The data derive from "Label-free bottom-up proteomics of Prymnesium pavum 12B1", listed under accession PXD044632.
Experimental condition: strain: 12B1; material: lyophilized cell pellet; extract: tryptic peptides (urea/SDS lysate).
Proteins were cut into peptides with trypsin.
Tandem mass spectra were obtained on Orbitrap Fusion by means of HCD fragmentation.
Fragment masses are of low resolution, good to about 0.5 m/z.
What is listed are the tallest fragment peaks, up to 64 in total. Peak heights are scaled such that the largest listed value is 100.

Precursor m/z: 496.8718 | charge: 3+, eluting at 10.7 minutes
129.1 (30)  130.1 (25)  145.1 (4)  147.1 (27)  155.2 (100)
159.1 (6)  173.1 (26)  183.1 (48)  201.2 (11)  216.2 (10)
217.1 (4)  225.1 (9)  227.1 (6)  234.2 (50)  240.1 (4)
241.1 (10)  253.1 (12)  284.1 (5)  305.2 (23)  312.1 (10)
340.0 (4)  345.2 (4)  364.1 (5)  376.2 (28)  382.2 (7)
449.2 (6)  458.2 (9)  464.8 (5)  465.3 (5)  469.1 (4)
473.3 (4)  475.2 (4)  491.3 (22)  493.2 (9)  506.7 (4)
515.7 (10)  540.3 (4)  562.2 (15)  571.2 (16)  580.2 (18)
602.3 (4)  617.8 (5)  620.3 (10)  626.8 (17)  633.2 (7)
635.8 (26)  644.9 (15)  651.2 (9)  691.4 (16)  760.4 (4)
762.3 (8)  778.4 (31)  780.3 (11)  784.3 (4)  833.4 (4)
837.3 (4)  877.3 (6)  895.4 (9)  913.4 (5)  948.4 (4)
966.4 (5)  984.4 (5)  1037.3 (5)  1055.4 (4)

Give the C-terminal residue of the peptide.
Lysine, written K.

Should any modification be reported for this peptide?
None to report.

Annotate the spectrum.
147.1 → y1
234.2 → y2
305.2 → y3
376.2 → y4
491.3 → y5
620.3 → y6
691.4 → y7
778.4 → y8
458.2 → y9(2+)
515.7 → y10(2+)
580.2 → y11(2+)
644.9 → y12(2+)
201.2 → b2
129.1 → y1-H2O
216.2 → y2-H2O
473.3 → y5-H2O
602.3 → y6-H2O
760.4 → y8-H2O
449.2 → y9-H2O(2+)
506.7 → y10-H2O(2+)
571.2 → y11-H2O(2+)
635.8 → y12-H2O(2+)
183.1 → b2-H2O
312.1 → b3-H2O
780.3 → b7-H2O
173.1 → a2

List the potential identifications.
EAEEDHSAEDAASK
Confidence in the match: confident